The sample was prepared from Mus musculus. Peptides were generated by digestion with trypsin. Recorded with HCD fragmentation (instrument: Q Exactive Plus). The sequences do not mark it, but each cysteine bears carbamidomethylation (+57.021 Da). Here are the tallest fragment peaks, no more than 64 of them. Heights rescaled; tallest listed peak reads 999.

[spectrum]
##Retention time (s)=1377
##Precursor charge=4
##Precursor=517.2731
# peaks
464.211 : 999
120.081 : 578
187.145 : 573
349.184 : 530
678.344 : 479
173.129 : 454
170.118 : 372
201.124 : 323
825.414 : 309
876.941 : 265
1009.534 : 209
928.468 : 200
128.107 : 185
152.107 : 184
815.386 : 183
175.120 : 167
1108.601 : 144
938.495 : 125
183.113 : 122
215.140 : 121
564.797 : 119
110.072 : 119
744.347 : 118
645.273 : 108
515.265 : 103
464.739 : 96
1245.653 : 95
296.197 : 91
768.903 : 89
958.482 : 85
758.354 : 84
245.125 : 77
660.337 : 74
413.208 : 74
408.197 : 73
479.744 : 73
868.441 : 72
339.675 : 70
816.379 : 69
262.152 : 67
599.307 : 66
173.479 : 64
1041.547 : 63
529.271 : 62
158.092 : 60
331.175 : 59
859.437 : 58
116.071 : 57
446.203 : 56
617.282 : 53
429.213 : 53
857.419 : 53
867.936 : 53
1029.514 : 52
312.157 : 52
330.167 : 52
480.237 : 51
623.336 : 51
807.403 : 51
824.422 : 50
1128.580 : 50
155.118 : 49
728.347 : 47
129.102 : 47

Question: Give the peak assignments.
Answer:
| m/z | ion |
|---|---|
| 175.120 | y1+ +R |
| 262.152 | y2+ +S |
| 349.184 | y3+ +S |
| 464.211 | y4+ +D |
| 678.344 | y5+ +K(+86.04) |
| 339.675 | y5++ |
| 825.414 | y6+ +F |
| 413.208 | y6++ |
| 938.495 | y7+ +L |
| 1009.534 | y8+ +A |
| 1108.601 | y9+ +V |
| 1245.653 | y10+ +H |
| 623.336 | y10++ |
| 768.903 | y13++ +GPH |
| 876.941 | y15++ +SE |
| 201.124 | b2+ +VT |
| 958.482 | b9+ |
| 479.744 | b9++ |
| 529.271 | b10++ +V |
| 1128.580 | b11+ +A |
| 564.797 | b11++ |
| 158.092 | y1-NH3+ |
| 245.125 | y2-NH3+ |
| 331.175 | y3-H2O+ |
| 446.203 | y4-H2O+ |
| 660.337 | y5-H2O+ |
| 807.403 | y6-H2O+ |
| 824.422 | y14-H2O++ |
| 867.936 | y15-H2O++ |
| 183.113 | b2-H2O+ |
| 296.197 | b3-H2O+ |
| 173.129 | a2+ |
| 187.145 | int(TL-CO) |
| 215.140 | int(TL) |
| 330.167 | int(K(+86.04)D) |
| 110.072 | Imm-H |
| 120.081 | Imm-F |
| 868.441 | y15-H2O++ iso1 |

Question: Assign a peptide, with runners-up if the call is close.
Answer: VTLSEGPHHVALFK(+86.04)DSSR
Confidence: 0.90